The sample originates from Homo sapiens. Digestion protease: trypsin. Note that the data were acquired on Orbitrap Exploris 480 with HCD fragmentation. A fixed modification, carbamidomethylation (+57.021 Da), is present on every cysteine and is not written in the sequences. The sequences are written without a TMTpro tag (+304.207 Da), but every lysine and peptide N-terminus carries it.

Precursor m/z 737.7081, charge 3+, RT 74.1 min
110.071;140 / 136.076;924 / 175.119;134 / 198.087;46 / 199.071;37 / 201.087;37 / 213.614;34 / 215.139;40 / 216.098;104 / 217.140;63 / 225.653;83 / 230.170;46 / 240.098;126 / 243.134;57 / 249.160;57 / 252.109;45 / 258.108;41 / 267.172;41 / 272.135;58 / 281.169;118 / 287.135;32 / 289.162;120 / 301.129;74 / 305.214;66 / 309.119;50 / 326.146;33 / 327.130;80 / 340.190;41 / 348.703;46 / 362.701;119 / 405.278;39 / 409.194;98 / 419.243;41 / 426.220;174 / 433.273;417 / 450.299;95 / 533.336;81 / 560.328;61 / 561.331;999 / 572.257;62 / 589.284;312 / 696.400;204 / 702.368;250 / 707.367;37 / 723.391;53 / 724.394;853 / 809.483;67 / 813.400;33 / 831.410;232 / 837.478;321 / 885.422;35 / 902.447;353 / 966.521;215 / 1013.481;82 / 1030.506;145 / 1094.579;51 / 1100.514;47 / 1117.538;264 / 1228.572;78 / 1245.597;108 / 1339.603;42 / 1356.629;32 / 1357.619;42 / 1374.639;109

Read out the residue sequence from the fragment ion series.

The precursor has m/z 737.7081 and charge 3+, which gives a neutral mass of 2210.102 Da.

y series | from C-terminus | start H2O + H+ (19.018):
y1 175.119: +156.101 = R
y2 289.162: +114.043 = N
y3 426.220: +137.058 = H
y4 589.284: +163.064 = Y
y5 702.368: +113.084 = L/I
y6 831.410: +129.042 = E
y7 902.447: +71.037 = A
y8 1030.506: +128.059 = Q
y9 1117.538: +87.032 = S
y10 1245.597: +128.059 = Q
y11 1374.639: +129.042 = E
The gap from the last y ion to the whole peptide (MH+) is 836.47, which corresponds to an unresolved gap

We read the b series from the N-terminus, starting from a proton (1.007):
b1 433.273: +432.266 = Q with the terminal +304.21
b2 561.331: +128.058 = Q
b3 724.394: +163.063 = Y
b4 837.478: +113.084 = L/I
b5 966.521: +129.043 = E
b6 1094.579: +128.058 = Q

The match is QQYIEQSQAEIYHNR (calculated mass 2210.104 Da). Caveat: nothing in these steps tells L from I.

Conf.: near certain
What each peak is: {"immonium H": 110.071, "immonium Y": 136.076, "y1": 175.119, "int QS-H2O": 198.087, "int AE": 201.087, "y3^2+": 213.614, "int IE-CO": 215.139, "int QS": 216.098, "int EQ-H2O": 240.098, "int IE": 243.134, "int HN": 252.109, "int EQ": 258.108, "y2-NH3": 272.135, "int SQA": 287.135, "y2": 289.162, "int YH": 301.129, "intact tag": 305.214, "a1": 405.278, "y3-NH3": 409.194, "y3": 426.220, "b1": 433.273, "a2": 533.336, "b2": 561.331, "y4-NH3": 572.257, "y4": 589.284, "a3": 696.400, "y5": 702.368, "b3-NH3": 707.367, "b3": 724.394, "a4": 809.483, "y6-H2O": 813.400, "y6": 831.410, "b4": 837.478, "y7-NH3": 885.422, "y7": 902.447, "b5": 966.521, "y8-NH3": 1013.481, "y8": 1030.506, "b6": 1094.579, "y9-NH3": 1100.514, "y9": 1117.538, "y10-NH3": 1228.572, "y10": 1245.597, "y11-H2O": 1356.629, "y11-NH3": 1357.619, "y11": 1374.639}